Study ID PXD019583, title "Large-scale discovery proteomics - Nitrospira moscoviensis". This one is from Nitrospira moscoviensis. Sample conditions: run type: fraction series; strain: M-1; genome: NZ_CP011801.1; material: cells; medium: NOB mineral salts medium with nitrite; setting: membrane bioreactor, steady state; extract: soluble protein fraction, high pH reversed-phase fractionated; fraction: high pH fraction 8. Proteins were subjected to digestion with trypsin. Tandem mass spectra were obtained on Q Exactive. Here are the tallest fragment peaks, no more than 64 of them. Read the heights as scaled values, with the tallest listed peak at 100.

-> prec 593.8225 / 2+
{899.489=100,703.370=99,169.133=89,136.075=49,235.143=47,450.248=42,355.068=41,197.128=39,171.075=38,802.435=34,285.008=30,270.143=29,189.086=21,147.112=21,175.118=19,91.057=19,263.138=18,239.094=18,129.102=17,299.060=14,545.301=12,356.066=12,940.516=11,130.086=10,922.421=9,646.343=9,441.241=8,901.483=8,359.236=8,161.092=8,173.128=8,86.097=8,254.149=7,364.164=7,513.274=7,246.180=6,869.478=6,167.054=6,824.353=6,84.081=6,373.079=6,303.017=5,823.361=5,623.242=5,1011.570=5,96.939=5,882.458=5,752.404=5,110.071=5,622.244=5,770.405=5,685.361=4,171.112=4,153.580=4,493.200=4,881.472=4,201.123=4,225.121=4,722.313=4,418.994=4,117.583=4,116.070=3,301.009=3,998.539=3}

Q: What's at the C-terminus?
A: Arginine, written R.

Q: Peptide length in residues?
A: Its length is 12 residues.

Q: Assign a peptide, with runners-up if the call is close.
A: STVPVGTGEAIR
Certainty: 99%
Could also be: none

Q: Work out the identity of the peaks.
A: y9 at 899.49, y7 at 703.37, int VP-CO at 169.13, y9^2+ at 450.25, int VP at 197.13, b2-H2O at 171.08, y8 at 802.44, b3-H2O at 270.14, b2 at 189.09, y1 at 175.12, y5 at 545.30, y6 at 646.34, y9-H2O^2+ at 441.24, y3 at 359.24, a2 at 161.09, int TV-CO at 173.13, Imm-L/I at 86.10, int PVG at 254.15, y9-NH3 at 882.46, y7-H2O at 685.36, y9-H2O at 881.47, int TV at 201.12

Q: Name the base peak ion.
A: m/z 899.489, ion y9, the last 9 residues (PVGTGEAIR), charge 1+.

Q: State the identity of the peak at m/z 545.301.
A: m/z 545.301 corresponds to y5, i.e. the last 5 residues (GEAIR), charge 1+.

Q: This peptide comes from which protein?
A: UDP-glucose 6-dehydrogenase (udg, A0A0K2GIT0), residues 120 to 131.

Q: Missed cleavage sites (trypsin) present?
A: It has none.